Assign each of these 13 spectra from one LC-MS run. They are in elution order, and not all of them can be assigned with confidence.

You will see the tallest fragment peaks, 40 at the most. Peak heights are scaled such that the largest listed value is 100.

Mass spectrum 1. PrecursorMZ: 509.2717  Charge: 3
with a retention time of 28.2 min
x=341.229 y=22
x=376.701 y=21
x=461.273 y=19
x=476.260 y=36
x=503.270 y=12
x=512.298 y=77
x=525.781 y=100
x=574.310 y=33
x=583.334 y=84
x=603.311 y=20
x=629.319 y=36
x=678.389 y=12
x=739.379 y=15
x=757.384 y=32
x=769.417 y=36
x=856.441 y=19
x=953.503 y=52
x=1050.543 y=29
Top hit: KPYSPPSWASHLR
Est. probability: 0.99
PTMs: none
Precursor mass error: +6.2 ppm
Intensity explained: 78%
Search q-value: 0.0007
Matched peaks: 376.701 = y6-NH3 2+, 476.260 = b4, 503.270 = precursor-H2O 3+, 512.298 = y4, 525.781 = y9 2+, 583.334 = y5, 739.379 = b7-H2O, 757.384 = b7, 769.417 = y6, 856.441 = y7, 953.503 = y8, 1050.543 = y9

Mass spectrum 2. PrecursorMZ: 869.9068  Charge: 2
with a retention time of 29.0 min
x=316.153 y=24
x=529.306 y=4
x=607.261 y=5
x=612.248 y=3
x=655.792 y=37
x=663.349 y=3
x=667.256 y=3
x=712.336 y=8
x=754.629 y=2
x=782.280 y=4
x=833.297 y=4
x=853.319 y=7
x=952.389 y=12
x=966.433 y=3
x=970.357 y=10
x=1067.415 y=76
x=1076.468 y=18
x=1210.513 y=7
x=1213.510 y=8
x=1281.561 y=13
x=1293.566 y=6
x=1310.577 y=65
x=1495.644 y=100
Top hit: SDILPHC(cam)E(me)EDAVDPK
Est. probability: 0.75
Other contenders: SDILPHC(cam)EE(me)DAVDPK - 0.05; SDILPHC(cam)EED(me)AVDPK - 0.05
Same sequence; the site is what is uncertain.
Matched peaks (best match): 316.153 = b3, 529.306 = y5, 607.261 = y10 2+, 655.792 = y11 2+, 663.349 = b6, 667.256 = int(PHC(cam)E(me)E), 712.336 = y12 2+, 782.280 = int(PHC(cam)E(me)ED), 966.433 = b8, 1076.468 = y9, 1210.513 = b10, 1213.510 = y10, 1281.561 = b11, 1293.566 = y11-NH3, 1310.577 = y11, 1495.644 = b13

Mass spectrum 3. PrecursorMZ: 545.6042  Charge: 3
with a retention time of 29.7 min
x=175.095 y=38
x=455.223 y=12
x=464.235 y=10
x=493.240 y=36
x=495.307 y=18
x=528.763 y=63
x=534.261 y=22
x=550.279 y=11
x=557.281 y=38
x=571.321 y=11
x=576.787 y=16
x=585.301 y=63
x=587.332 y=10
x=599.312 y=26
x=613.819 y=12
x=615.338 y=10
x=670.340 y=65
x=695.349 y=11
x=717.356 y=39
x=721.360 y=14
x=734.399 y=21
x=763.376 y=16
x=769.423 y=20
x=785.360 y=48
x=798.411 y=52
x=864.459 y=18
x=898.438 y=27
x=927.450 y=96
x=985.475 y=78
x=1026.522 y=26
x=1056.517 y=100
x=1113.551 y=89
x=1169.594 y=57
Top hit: SSAYLSVEQAC(cam)IHR(me)
Est. probability: 0.85
PTMs: carbamidomethylation on C11 and methylation on R14
Precursor mass error: +1.5 ppm
Intensity explained: 37%
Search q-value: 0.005
Matched peaks: 455.223 = y7-H2O 2+, 464.235 = y7 2+, 557.281 = y9 2+, 599.312 = y4, 613.819 = y10 2+, 670.340 = y5, 695.349 = y11 2+, 798.411 = y6, 927.450 = y7, 1026.522 = y8, 1113.551 = y9

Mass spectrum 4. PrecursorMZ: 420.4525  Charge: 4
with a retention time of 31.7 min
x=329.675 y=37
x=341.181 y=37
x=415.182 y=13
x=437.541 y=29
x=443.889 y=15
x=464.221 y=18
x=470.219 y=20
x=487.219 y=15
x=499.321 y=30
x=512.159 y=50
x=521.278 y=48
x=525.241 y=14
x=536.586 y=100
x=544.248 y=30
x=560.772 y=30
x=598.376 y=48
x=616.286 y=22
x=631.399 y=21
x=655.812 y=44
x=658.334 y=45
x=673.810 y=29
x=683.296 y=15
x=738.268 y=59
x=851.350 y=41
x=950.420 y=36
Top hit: AGGFPEPEIVHYNPK with an aluminium ion in place of three protons (+23.958 Da); the site is not settled
Est. probability: 0.40
Matched peaks: 329.675 = y5 2+, 341.181 = y3-NH3, 521.278 = y4, 536.586 = y14 3+, 560.772 = y9 2+, 616.286 = y10-H2O 2+, 658.334 = y5, 673.810 = y11 2+

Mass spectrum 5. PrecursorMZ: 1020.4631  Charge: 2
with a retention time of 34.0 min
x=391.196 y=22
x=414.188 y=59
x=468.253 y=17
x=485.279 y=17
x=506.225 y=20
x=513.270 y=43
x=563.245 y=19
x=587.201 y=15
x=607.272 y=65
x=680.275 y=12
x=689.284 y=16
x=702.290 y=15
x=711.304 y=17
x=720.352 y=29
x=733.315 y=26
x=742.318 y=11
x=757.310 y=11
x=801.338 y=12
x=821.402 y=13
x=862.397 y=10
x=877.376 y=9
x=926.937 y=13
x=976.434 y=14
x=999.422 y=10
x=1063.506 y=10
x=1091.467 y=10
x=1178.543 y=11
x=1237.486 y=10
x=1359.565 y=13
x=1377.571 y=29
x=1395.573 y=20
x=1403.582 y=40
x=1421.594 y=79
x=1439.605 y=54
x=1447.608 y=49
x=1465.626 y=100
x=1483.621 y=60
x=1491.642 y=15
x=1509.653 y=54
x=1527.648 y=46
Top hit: ADLNVPLDDNQTITDDTR + an aluminium ion in place of three protons (+23.958 Da) (site open)
Est. probability: 0.90
Protein match: Phosphoglycerate kinase 1, chloroplastic (PGK1, Q9LD57)
Species: Arabidopsis thaliana
Matched peaks: 391.196 = y3, 485.279 = a5, 506.225 = y4, 513.270 = b5, 607.272 = y5, 720.352 = y6, 821.402 = y7, 862.397 = b8, 976.434 = y17-NH3 2+, 1063.506 = y9, 1091.467 = b10, 1178.543 = y10, 1509.653 = y13-H2O, 1527.648 = y13

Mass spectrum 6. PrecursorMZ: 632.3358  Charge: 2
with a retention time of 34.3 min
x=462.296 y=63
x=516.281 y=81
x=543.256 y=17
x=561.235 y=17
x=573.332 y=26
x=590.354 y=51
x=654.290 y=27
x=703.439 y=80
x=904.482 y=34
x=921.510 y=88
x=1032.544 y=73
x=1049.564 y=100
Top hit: DVQW(diox)LQTITK
Est. probability: 0.90
PTMs: dioxidation on W4
Precursor mass error: +5.0 ppm
Intensity explained: 93%
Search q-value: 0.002
Matched peaks: 462.296 = y4, 516.281 = y8-H2O 2+, 561.235 = b4, 573.332 = y5-NH3, 590.354 = y5, 703.439 = y6, 904.482 = y7-NH3, 921.510 = y7, 1032.544 = y8-NH3, 1049.564 = y8

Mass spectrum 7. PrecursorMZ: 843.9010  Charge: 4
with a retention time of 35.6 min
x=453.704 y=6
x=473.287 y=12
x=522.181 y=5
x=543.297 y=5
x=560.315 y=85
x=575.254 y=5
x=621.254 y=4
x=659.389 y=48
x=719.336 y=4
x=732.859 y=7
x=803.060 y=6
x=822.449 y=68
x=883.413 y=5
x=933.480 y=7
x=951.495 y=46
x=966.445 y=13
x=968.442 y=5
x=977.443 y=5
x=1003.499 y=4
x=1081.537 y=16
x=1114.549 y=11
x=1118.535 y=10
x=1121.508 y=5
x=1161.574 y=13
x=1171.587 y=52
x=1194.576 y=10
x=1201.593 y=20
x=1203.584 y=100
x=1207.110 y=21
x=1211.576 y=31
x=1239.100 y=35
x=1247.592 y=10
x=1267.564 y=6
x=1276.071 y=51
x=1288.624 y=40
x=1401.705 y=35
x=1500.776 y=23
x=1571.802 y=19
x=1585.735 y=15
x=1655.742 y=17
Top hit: GM(diox)VDSVFQAPM(ox)GTGTHHAVLSSYEYVSQGLR
Est. probability: 0.70
Other contenders: GM(diox)VDSVFQAP(ox)MGTGTHHAVLSSYEYVSQGLR - 0.10
Same sequence; the site is what is uncertain.
Matched peaks (best match): 473.287 = y4, 522.181 = b5, 543.297 = y5-NH3, 560.315 = y5, 621.254 = b6, 659.389 = y6, 822.449 = y7, 933.480 = y8-H2O, 951.495 = y8, 977.443 = b19-H2O 2+, 1081.537 = y20 2+, 1114.549 = y9, 1121.508 = b22-NH3 2+, 1171.587 = y22-CH4SO 2+, 1194.576 = y22-H2O 2+, 1201.593 = y10, 1203.584 = y22 2+, 1207.110 = y23-CH4SO 2+, 1239.100 = y23 2+, 1267.564 = b24-NH3 2+, 1276.071 = b24 2+, 1288.624 = y11, 1401.705 = y12, 1500.776 = y13, 1571.802 = y14

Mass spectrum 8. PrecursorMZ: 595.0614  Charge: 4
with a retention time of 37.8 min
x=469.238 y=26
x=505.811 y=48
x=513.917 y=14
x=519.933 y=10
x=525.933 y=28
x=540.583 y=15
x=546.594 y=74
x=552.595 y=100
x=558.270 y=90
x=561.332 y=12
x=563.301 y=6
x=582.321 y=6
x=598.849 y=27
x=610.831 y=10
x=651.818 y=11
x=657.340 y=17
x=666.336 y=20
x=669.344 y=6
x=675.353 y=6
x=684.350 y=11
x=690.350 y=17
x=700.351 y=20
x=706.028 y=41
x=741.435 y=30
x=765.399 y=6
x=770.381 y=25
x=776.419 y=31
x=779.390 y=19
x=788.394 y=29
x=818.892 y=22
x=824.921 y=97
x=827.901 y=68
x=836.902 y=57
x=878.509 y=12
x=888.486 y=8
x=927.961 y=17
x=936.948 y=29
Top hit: FILIGSGNPEEGELRPQLLDR with an aluminium ion in place of three protons (+23.958 Da); the site is not settled
Est. probability: 0.40
Matched peaks: 505.811 = y8 2+, 525.933 = y13 3+, 561.332 = y9-H2O 2+, 598.849 = y10 2+, 666.336 = y11-H2O 2+, 675.353 = y11 2+, 741.435 = y6, 779.390 = y13-H2O 2+, 788.394 = y13 2+, 818.892 = b15 2+, 836.902 = y14-NH3 2+, 936.948 = y17-H2O 2+

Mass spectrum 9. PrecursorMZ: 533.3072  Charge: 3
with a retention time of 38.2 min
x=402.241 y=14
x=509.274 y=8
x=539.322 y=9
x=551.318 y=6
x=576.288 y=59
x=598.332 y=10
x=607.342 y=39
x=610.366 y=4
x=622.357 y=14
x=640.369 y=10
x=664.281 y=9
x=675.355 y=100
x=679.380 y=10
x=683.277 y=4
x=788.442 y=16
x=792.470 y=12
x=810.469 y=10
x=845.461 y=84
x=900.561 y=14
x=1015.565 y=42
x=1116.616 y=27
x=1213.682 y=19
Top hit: ALSLPTGLGIVC(pam)ASPK
Est. probability: 0.70
Matched peaks: 402.241 = y4, 539.322 = int(PTGLGI), 576.288 = y5, 598.332 = y12-H2O 2+, 607.342 = y12 2+, 622.357 = b7-H2O, 640.369 = b7, 675.355 = y6, 788.442 = y7, 792.470 = b9-H2O, 810.469 = b9, 845.461 = y8, 1015.565 = y10, 1116.616 = y11, 1213.682 = y12

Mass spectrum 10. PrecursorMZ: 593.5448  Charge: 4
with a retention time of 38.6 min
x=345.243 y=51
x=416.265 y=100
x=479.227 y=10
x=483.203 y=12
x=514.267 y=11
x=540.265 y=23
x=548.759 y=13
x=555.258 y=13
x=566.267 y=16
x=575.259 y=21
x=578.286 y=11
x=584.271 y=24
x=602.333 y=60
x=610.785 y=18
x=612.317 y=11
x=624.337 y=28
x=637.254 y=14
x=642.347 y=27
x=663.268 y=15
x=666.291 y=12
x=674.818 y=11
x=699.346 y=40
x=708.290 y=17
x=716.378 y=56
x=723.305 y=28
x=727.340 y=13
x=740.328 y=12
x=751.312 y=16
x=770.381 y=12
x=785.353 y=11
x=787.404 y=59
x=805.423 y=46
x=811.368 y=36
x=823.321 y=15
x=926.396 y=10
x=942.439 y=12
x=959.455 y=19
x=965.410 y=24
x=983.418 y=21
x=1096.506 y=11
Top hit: VQLAETYLSQAALGDANADAIGR with an aluminium ion in place of three protons (+23.958 Da) (unlocalised)
Est. probability: 0.90
Matched peaks: 416.265 = y4, 483.203 = y10-H2O 2+, 548.759 = y11 2+, 555.258 = y5, 575.259 = y12-H2O 2+, 584.271 = y12 2+, 610.785 = y13-H2O 2+, 624.337 = b6-H2O, 642.347 = b6, 674.818 = y14-H2O 2+, 723.305 = y7-NH3, 727.340 = y15 2+, 740.328 = y7, 787.404 = b7-H2O, 805.423 = b7, 811.368 = y8, 926.396 = y9, 965.410 = y10-H2O, 983.418 = y10, 1096.506 = y11

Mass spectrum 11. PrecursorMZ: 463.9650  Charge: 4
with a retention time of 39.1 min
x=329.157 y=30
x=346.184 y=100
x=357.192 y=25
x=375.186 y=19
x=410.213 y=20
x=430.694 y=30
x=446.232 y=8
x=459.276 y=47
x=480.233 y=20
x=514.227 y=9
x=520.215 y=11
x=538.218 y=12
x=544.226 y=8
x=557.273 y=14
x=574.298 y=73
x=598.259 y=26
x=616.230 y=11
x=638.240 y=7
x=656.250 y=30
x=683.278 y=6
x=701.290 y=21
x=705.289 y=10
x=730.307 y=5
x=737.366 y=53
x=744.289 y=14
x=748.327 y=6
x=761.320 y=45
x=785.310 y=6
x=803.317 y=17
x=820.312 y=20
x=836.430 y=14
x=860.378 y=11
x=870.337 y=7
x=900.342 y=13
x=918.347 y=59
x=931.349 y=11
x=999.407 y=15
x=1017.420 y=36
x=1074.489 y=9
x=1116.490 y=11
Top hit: SSLSAEGFDVVYDINGR + an aluminium ion in place of three protons (+23.958 Da) (site open)
Est. probability: 0.90
Matched peaks: 329.157 = y3-NH3, 346.184 = y3, 375.186 = b4, 410.213 = y7-NH3 2+, 446.232 = b5, 459.276 = y4, 557.273 = y5-NH3, 574.298 = y5, 638.240 = b7-H2O, 656.250 = b7, 737.366 = y6, 785.310 = b8-H2O, 803.317 = b8, 836.430 = y7, 900.342 = b9-H2O, 918.347 = b9, 999.407 = b10-H2O, 1017.420 = b10, 1116.490 = b11

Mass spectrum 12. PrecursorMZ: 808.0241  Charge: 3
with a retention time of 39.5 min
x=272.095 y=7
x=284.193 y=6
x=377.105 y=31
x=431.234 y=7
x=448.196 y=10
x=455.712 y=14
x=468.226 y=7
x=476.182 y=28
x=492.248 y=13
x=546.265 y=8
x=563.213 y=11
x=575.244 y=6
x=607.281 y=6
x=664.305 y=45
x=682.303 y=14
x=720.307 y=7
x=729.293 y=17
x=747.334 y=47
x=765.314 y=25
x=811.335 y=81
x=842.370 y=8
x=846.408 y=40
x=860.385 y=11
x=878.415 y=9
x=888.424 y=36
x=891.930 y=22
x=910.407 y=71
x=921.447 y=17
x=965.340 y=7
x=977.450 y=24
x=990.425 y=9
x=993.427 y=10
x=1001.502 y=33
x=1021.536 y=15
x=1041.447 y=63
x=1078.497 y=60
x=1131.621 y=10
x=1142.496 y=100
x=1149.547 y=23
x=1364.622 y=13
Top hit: unknown

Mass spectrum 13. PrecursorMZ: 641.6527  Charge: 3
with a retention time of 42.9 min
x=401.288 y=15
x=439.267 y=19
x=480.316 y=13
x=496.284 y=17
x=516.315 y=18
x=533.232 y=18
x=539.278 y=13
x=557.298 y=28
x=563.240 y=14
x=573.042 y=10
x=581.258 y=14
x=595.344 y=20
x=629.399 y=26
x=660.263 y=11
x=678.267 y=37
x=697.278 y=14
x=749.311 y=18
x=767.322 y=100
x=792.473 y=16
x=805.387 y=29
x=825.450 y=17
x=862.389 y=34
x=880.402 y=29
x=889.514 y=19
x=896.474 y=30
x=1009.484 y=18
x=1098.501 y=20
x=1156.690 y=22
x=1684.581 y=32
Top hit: DPILGVTEAFLADPSPEK and an aluminium ion in place of three protons (+23.958 Da), position not fixed by the fragments
Est. probability: 0.40
Matched peaks: 496.284 = b5, 539.278 = y5-H2O, 557.298 = y5, 595.344 = b6, 678.267 = y6-H2O, 749.311 = y7-H2O, 767.322 = y7, 825.450 = b8, 862.389 = y8-H2O, 880.402 = y8, 896.474 = b9, 1098.501 = y10

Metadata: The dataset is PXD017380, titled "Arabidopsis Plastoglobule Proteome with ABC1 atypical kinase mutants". The sample under study is from Arabidopsis thaliana. The study asks how loss of ABC1 atypical kinases changes the protein composition of chloroplast plastoglobules and thylakoids in Arabidopsis. Wild type and null mutants abc1k1, abc1k3 and abc1k6 were grown on soil, and plastoglobule and thylakoid proteins were separated on two gels (biological replicates). Each lane was cut into gel slices and analysed by label-free LC-MS/MS. The peptides come from proteins digested with trypsin. Spectra were acquired on Q Exactive.